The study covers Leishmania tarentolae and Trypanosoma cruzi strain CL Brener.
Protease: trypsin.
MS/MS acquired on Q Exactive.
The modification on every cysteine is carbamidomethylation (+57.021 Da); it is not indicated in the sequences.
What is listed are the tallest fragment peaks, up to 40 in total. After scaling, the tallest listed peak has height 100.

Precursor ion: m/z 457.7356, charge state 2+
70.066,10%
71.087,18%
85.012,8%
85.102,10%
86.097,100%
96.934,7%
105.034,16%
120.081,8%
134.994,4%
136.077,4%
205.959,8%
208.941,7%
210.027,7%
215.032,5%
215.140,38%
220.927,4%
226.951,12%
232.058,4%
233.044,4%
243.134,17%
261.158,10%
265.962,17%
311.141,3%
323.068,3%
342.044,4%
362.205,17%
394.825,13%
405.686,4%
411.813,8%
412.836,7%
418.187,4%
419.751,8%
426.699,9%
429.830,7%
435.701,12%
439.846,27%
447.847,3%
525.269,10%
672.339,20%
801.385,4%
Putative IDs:
* IEFYTGGK, confident, 99%
PTMs: none | Mass error: +2.3 ppm | Matched intensity: 48% | Bond coverage: 5 of 7 | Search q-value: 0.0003 | Measured neutral mass: 913.457 Da
Marked peaks: imm L/I (86.097); imm F (120.081); imm Y (136.077); a2 (215.140); b2 (243.134); y3 (261.158); internal FY (311.141); y4 (362.205); y5 (525.269); y6 (672.339); y7 (801.385)